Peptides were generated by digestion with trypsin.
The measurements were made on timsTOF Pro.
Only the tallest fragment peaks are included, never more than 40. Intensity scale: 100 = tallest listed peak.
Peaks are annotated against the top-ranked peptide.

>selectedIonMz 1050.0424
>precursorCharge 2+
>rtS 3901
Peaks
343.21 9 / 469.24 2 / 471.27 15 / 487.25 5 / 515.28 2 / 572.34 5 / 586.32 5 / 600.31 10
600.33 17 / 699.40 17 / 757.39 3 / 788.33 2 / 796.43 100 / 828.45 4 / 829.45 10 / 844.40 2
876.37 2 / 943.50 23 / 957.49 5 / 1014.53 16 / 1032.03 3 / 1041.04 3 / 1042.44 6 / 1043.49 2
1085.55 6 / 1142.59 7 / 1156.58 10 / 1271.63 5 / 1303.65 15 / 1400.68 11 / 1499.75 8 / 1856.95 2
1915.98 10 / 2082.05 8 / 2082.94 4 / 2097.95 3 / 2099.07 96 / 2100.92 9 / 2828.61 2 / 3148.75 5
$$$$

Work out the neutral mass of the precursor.
With 1.00728 as the proton mass, (m/z − 1.00728) × 2 = 2098.070 Da.

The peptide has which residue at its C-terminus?
Arginine (R)

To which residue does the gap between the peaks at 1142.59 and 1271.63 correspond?
The interval measures 129.04 and matches glutamate (E), residue mass 129.04.

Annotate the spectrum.
343.21: y3 +PAR, 471.27: y4 +Q, 600.31: y5 +E, 796.43: y7 +PV, 943.50: y8 +F, 1014.53: y9 +A, 1142.59: y10 +Q, 1271.63: y11 +E, 487.25: b5, 600.33: b6 +I, 699.40: b7 +V, 828.45: b8 +E, 957.49: b9 +E, 1085.55: b10 +Q, 1156.58: b11 +A, 1303.65: b12 +F, 469.24: b5-H2O, 572.34: a6, 1041.04: p-H2O++, 2099.07: p

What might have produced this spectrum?
#1 AISSQIVEEQAFPVEQPAR (confidence 0.99)

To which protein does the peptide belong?
Adhesive plaque matrix protein-like (A0A8C1SM62, Cyprinus carpio), residues 290 to 308; the same sequence is also encoded elsewhere (other genes: 2).